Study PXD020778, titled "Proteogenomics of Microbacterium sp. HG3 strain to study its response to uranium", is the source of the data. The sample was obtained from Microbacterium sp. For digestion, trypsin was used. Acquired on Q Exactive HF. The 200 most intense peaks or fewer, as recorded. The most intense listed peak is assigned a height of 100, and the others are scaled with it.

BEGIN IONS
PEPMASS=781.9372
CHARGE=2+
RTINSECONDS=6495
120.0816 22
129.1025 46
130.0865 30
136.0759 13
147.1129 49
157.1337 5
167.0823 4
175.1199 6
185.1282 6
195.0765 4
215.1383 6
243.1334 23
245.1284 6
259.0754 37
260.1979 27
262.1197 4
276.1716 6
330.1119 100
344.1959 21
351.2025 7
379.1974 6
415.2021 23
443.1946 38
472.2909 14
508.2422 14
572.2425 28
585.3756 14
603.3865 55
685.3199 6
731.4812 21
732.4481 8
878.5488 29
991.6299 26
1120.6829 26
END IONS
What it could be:
  [-17.0265]-QM[+15.9949]ALELFKPFVIK (almost certain, 99%)
Calculated monoisotopic mass: 1561.8578 Da | Precursor mass error: +1.3 ppm | Explained intensity: 92% | Bond coverage: 9 of 12 | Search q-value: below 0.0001 | Precursor neutral mass: 1561.860 Da
Matched peaks:
- y1 +K, 147.1129
- y2 +I, 260.1979
- y5 +PFV, 603.3865
- y6 +K, 731.4812
- y7 +F, 878.5488
- y8 +L, 991.6299
- y9 +E, 1120.6829
- b2 +[-17.0265]-QM[+15.9949], 259.0754
- b3 +A, 330.1119
- b4 +L, 443.1946
- b5 +E, 572.2425
- b6 +L, 685.3199
- y1-H2O, 129.1025
- y1-NH3, 130.0865
- b2-CH4SO, 195.0765
- b4-CH4SO, 379.1974
- b5-CH4SO, 508.2422
- a4, 415.2021
- int(AL-CO), 157.1337
- int(AL), 185.1282
- int(LE-CO), 215.1383
- int(LE), 243.1334
- int(PF), 245.1284
- int(FK), 276.1716
- int(PFV), 344.1959
- int(KPFV), 472.2909
- imm F, 120.0816